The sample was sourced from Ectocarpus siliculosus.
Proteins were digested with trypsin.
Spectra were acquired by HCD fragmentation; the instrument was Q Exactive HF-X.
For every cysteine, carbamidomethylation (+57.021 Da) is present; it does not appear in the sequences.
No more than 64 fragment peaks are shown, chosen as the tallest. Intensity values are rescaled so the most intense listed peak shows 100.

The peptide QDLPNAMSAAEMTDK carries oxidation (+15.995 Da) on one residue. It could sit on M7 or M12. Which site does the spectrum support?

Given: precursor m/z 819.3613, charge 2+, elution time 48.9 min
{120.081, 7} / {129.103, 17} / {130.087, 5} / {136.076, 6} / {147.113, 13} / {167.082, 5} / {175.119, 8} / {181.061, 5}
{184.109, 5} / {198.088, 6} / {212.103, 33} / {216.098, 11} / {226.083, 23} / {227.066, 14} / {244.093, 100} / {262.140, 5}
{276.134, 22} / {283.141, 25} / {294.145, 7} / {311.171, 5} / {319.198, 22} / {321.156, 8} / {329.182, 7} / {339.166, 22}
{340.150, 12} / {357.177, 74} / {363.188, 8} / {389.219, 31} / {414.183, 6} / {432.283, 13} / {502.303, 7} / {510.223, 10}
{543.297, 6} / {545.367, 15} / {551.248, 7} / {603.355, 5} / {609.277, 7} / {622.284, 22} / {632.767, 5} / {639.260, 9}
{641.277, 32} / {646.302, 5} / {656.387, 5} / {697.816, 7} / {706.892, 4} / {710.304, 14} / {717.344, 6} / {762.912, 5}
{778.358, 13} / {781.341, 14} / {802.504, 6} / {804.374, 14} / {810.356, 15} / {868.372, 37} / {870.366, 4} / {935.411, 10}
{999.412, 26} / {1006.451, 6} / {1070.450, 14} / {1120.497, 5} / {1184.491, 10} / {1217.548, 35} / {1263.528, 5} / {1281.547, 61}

The signal assigned to y6 at 710.304, y7 at 781.341 and y8 at 868.372 is compatible with M12 and not with M7. The position is M12, as in QDLPNAMSAAEM(ox)TDK.

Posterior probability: 0.99
Fragment matches: 147.113 -> y1, 262.140 -> y2, 363.188 -> y3, 510.223 -> y4, 639.260 -> y5, 710.304 -> y6, 781.341 -> y7, 868.372 -> y8, 999.412 -> y9, 1070.450 -> y10, 1184.491 -> y11, 1281.547 -> y12, 641.277 -> y12 2+, 697.816 -> y13 2+, 244.093 -> b2, 357.177 -> b3, 129.103 -> y1-H2O, 130.087 -> y1-NH3, 646.302 -> y6-CH4SO, 717.344 -> y7-CH4SO, 804.374 -> y8-CH4SO, 935.411 -> y9-CH4SO, 1006.451 -> y10-CH4SO, 1120.497 -> y11-CH4SO, 1217.548 -> y12-CH4SO, 1263.528 -> y12-H2O, 609.277 -> y12-CH4SO 2+, 632.767 -> y12-NH3 2+, 226.083 -> b2-H2O, 227.066 -> b2-NH3, 339.166 -> b3-H2O, 340.150 -> b3-NH3, 551.248 -> b5-NH3, 622.284 -> b6-NH3, 216.098 -> a2, 329.182 -> a3, 810.356 -> precursor-H2O 2+, 184.109 -> int PN-CO, 212.103 -> int PN, 283.141 -> int PNA, 414.183 -> int PNAM